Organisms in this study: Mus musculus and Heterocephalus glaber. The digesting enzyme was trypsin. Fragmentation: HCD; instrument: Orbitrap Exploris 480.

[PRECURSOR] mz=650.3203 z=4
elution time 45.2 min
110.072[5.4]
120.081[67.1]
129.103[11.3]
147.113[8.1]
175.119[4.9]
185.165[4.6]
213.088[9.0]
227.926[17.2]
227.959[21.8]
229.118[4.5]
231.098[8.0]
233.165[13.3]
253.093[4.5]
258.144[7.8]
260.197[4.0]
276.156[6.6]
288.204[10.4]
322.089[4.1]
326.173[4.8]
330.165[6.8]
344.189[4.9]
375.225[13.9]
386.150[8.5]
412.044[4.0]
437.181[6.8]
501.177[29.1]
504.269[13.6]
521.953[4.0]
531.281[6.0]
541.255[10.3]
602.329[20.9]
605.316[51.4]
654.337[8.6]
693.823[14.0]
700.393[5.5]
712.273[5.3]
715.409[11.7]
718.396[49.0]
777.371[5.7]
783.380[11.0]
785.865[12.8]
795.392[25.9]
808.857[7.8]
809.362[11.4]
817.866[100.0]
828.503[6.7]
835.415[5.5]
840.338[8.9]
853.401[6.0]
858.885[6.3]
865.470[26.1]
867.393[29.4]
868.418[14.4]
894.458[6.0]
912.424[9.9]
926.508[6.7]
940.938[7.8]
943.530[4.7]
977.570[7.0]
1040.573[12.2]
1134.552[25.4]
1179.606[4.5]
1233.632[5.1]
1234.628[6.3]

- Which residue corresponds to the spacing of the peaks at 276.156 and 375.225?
  The difference is 99.069, which corresponds to valine (V), residue mass 99.068.

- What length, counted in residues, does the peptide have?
  Its length is 22 residues.

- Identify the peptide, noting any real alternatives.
  M[Oxidation]THDPNQPPRDLTDVFLTEVEK (secure, 99%)

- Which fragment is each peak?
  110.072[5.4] imm H
120.081[67.1] imm F
129.103[11.3] y1-H2O
147.113[8.1] y1
175.119[4.9] none
185.165[4.6] none
213.088[9.0] DP internal
227.926[17.2] none
227.959[21.8] none
229.118[4.5] DL internal
231.098[8.0] TE internal
233.165[13.3] none
253.093[4.5] HD internal
258.144[7.8] y2-H2O
260.197[4.0] none
276.156[6.6] y2
288.204[10.4] none
322.089[4.1] none
326.173[4.8] none
330.165[6.8] DLT internal
344.189[4.9] none
375.225[13.9] y3
386.150[8.5] b3
412.044[4.0] none
437.181[6.8] b4-CH4SO
501.177[29.1] b4
504.269[13.6] y4
521.953[4.0] none
531.281[6.0] y9-H2O^2
541.255[10.3] none
602.329[20.9] none
605.316[51.4] y5
654.337[8.6] none
693.823[14.0] none
700.393[5.5] y6-H2O
712.273[5.3] b6
715.409[11.7] none
718.396[49.0] y6
777.371[5.7] none
783.380[11.0] none
785.865[12.8] none
795.392[25.9] none
808.857[7.8] b14-H2O^2
809.362[11.4] b14-NH3^2
817.866[100.0] b14^2
828.503[6.7] none
835.415[5.5] none
840.338[8.9] b7
853.401[6.0] none
858.885[6.3] b15-NH3^2
865.470[26.1] y7
867.393[29.4] b15^2
868.418[14.4] none
894.458[6.0] none
912.424[9.9] none
926.508[6.7] none
940.938[7.8] b16^2
943.530[4.7] none
977.570[7.0] none
1040.573[12.2] none
1134.552[25.4] none
1179.606[4.5] none
1233.632[5.1] none
1234.628[6.3] none

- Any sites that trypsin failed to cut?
  Yes; the enzyme missed 1, after R10.

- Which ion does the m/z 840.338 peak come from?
  Peak m/z 840.338 -> b7: the first 7 residues (MTHDPNQ), charge 1+.

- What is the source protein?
  Cytochrome P450 (GW7_19456, G5BPR8, Heterocephalus glaber), residues 532 to 553; the same sequence is also encoded elsewhere (other genes: 2).